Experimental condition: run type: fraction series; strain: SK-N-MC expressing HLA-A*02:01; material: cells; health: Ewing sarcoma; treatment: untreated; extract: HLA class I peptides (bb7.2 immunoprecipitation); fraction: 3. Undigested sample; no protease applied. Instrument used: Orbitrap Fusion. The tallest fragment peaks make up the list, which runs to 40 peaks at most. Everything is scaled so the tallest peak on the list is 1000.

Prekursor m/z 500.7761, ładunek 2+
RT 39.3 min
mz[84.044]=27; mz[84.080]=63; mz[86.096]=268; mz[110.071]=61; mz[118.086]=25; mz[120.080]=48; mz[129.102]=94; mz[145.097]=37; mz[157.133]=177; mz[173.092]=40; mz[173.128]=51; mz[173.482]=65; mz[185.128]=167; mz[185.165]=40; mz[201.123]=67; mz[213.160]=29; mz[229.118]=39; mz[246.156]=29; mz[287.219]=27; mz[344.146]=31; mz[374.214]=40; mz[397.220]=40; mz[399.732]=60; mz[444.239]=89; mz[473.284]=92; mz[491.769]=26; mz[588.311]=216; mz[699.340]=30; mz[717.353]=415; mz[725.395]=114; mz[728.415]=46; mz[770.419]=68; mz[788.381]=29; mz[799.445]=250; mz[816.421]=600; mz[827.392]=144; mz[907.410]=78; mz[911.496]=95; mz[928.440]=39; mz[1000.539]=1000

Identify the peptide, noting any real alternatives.
#1 ALVEDVQRA	99%

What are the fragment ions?
246.156 = y2+ | 374.214 = y3+ | 473.284 = y4+ | 588.311 = y5+ | 717.353 = y6+ | 816.421 = y7+ | 185.128 = b2+ | 911.496 = b8+ | 699.340 = y6-H2O+ | 157.133 = a2+ | 491.769 = prec-H2O++ | 1000.539 = prec+ | 185.165 = int. LV-CO | 201.123 = int. VE-CO | 213.160 = int. LV | 229.118 = int. VE | 344.146 = int. VED | 84.044 = immonium E-H2O | 86.096 = immonium L/I

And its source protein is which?
Zinc finger and SCAN domain-containing protein 32 (ZSCAN32, Q9NX65), residues 110 to 118.

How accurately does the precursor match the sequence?
The theoretical value, m/z 500.7747, yields a relative error of +2.7 ppm.

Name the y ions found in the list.
y2, y3, y4, y5, y6 and y7.

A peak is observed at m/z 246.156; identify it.
The peak at m/z 246.156 is y2+: the last 2 residues (RA), charge 1+.